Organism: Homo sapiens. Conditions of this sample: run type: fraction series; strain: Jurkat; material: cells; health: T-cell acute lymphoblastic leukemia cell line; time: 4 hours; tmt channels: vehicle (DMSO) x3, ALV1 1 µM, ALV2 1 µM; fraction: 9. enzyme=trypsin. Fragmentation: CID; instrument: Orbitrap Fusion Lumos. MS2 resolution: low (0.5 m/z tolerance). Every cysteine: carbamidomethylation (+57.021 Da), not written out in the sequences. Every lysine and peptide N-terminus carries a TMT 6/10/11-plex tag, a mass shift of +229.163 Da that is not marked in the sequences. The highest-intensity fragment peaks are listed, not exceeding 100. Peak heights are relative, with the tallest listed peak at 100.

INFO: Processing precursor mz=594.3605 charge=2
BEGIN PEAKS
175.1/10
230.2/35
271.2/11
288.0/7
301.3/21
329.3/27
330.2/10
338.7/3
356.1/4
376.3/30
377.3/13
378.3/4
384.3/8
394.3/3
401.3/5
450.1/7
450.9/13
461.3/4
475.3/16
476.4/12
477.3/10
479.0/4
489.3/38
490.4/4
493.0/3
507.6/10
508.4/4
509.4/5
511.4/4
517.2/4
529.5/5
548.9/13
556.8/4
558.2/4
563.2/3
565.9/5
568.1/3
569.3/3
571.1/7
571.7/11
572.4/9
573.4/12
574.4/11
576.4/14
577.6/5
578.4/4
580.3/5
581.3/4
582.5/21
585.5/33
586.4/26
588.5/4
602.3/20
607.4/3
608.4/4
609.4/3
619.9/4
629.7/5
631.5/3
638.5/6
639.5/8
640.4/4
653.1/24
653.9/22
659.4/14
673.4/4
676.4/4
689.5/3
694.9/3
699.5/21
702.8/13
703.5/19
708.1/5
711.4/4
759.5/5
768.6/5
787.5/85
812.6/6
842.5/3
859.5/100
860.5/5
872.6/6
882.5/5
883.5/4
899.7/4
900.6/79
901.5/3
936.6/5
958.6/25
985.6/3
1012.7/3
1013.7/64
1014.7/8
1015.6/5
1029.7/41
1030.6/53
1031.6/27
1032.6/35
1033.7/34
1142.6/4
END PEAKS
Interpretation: VCIGQILR - near certain, 99%
Calculated mass: 1186.7059 Da
Share of listed intensity explained: 46%
Protein: Focadhesin (FOCAD, Q5VW36)
Position in protein: 521-528
Protein's organism: Homo sapiens
Observed mass: 1186.706 Da
Order not shown by the fragments: none
Labelled peaks: 175.1 y1 | 271.2 y2-NH3 | 301.3 a1 | 329.3 b1 | 384.3 y3-NH3 | 401.3 y3 | 461.3 a2 | 489.3 b2 | 490.4 b2 13C | 511.4 y4-H2O | 529.5 y4 | 585.5 precursor-H2O(2+) | 586.4 y5 | 602.3 b3 | 659.4 b4 | 699.5 y6 | 759.5 a5 | 787.5 b5 | 842.5 y7-NH3 | 859.5 y7 | 860.5 y7 13C | 872.6 a6 | 882.5 b6-H2O | 900.6 b6 | 901.5 b6 13C | 985.6 a7 | 1013.7 b7 | 1014.7 b7 13C